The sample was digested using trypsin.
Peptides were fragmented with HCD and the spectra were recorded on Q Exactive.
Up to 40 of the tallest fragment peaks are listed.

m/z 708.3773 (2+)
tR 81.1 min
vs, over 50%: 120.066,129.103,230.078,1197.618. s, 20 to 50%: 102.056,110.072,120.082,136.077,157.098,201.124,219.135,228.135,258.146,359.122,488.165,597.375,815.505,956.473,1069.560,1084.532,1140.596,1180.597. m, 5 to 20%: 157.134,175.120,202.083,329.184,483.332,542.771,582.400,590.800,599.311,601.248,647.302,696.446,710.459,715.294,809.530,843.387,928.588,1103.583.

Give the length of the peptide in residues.
13 amino acid residues.

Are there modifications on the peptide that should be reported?
Nope.

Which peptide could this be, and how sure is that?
{"NDEELNKLLGGIT": "near certain, 99%"}

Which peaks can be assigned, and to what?
230.08: b2
120.07: y1
359.12: b3
488.17: b4
956.47: b8
228.14: LGG internal
1069.56: b9
102.06: y1-H2O
815.51: y8
202.08: a2
601.25: b5
715.29: b6
843.39: b7
928.59: y9
329.18: y4-H2O